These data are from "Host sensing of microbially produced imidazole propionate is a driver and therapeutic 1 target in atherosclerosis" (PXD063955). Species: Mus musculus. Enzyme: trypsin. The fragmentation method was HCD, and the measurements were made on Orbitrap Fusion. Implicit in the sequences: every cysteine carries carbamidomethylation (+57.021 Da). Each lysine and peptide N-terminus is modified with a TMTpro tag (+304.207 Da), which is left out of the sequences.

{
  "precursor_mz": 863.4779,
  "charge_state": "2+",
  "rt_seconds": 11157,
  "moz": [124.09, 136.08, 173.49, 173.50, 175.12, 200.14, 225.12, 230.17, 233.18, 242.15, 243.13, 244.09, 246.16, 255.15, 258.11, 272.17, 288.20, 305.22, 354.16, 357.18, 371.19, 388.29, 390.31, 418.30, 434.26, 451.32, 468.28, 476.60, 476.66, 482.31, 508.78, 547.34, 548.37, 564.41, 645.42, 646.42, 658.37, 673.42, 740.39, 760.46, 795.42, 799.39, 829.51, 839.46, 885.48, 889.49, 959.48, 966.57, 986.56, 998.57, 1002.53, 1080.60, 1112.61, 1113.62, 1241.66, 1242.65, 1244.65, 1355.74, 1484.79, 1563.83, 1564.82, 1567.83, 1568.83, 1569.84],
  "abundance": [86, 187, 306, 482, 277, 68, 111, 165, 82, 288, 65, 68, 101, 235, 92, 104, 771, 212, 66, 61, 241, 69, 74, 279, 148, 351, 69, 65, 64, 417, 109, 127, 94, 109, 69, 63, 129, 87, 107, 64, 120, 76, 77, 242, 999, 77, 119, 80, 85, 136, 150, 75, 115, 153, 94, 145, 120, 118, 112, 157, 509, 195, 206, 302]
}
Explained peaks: y1 +R = 175.12; y2 +P = 272.17; y4 +PL = 482.31; y8 = 986.56; b4 = 740.39; b5 +V = 839.46; b6 +Y = 1002.53; b8 +LE = 1244.65; y2-NH3 = 255.15; Y immonium = 136.08; cleaved tag = 305.22
Candidate sequences:
- SNSFVYLEPLPR | 0.99
Molecular formula: C74[13C]7H125N17[15N]2O22 | Monoisotopic mass: 1724.9422 Da | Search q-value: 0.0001 | Protein's organism: Bos taurus | Order taken from the database: S1-F4, L7-E8, P9-L10